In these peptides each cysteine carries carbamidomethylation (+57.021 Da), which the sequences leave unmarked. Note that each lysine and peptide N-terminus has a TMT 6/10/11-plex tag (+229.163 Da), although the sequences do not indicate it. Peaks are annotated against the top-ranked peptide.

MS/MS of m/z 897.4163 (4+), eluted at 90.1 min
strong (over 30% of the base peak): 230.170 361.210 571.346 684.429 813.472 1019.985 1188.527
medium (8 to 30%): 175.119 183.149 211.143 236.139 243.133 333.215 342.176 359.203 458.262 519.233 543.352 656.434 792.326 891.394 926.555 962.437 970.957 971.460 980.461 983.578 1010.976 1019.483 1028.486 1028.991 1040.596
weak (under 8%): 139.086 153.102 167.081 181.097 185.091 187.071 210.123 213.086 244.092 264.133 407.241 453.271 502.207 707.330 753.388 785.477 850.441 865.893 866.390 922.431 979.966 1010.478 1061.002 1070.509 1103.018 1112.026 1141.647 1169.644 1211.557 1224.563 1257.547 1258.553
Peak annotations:
m/z 175.119: y1 +R
m/z 359.203: y3 +PS
m/z 519.233: y4 +C
m/z 792.326: y7 +GSE
m/z 891.394: y8 +V
m/z 962.437: y9 +A
m/z 1188.527: y11 +PE
m/z 361.210: b1 +M
m/z 458.262: b2 +P
m/z 571.346: b3 +L
m/z 684.429: b4 +L
m/z 813.472: b5 +E
m/z 926.555: b6 +L
m/z 983.578: b7 +G
m/z 1040.596: b8 +G
m/z 1169.644: b9 +E
m/z 342.176: y3-NH3
m/z 502.207: y4-NH3
m/z 1257.547: y12-H3PO4
m/z 707.330: y13-H3PO4(2+)
m/z 865.893: y16-H3PO4(2+)
m/z 922.431: y17-H3PO4(2+)
m/z 970.957: y18-H3PO4(2+)
m/z 1019.483: y19-H3PO4(2+)
m/z 333.215: a1
m/z 543.352: a3
m/z 656.434: a4
m/z 785.477: a5
m/z 1141.647: a9
m/z 167.081: internal-PS-H2O
m/z 183.149: internal-PL-CO
m/z 185.091: internal-PS
m/z 187.071: internal-GE
m/z 211.143: internal-PL
m/z 243.133: internal-LE
m/z 244.092: internal-GGE
m/z 453.271: internal-PLLE
m/z 230.170: intact tag
m/z 866.390: y16-H3PO4(2+) M+1
m/z 971.460: y18-H3PO4(2+) M+1
m/z 1019.985: y19-H3PO4(2+) M+1
m/z 1258.553: y12-H3PO4 M+1
Sequences that fit:
  MPLLELGGETT[+79.9663]PPLSTERS[+79.9663]PEAVGSECPSR (80%)
  MPLLELGGET[+79.9663]TPPLSTERS[+79.9663]PEAVGSECPSR (15%)
The peaks do not settle the modification site.
Protein: Beta/gamma crystallin domain-containing protein 1 (CRYBG1, Q9Y4K1)

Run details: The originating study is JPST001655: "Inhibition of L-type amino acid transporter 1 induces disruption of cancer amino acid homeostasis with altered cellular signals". Material from Homo sapiens was analysed. The protein sample was treated with trypsin for digestion. Source instrument: Q Exactive.